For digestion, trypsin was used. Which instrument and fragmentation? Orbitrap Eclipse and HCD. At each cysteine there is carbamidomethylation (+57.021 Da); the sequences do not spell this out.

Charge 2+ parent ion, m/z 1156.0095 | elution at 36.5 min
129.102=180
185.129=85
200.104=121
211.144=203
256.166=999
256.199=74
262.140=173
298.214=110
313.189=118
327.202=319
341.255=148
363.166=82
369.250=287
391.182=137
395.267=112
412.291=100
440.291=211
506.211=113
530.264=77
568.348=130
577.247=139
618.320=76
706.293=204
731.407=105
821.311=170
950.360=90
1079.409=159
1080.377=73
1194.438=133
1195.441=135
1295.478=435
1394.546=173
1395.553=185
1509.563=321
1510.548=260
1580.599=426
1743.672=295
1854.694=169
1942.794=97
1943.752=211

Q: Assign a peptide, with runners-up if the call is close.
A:
1) AALLAQYADVTDEEDEADEKD 0.99

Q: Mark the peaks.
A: y2 (262.140), y3 (391.182), y4 (506.211), y5 (577.247), y6 (706.293), y7 (821.311), y8 (950.360), y9 (1079.409), y10 (1194.438), y11 (1295.478), y12 (1394.546), y13 (1509.563), y14 (1580.599), y15 (1743.672), y17 (1942.794), b3 (256.166), b4 (369.250), b5 (440.291), b6 (568.348), b7 (731.407), y16-NH3 (1854.694), a4 (341.255), a5 (412.291), AL internal (185.129), AQ internal (200.104), ALL internal (298.214), LAQ internal (313.189), AQY internal (363.166), y10 13C (1195.441), y12 13C (1395.553)

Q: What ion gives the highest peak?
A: m/z 256.166 is labelled b3, which refers to the first 3 residues (AAL), charge 1+.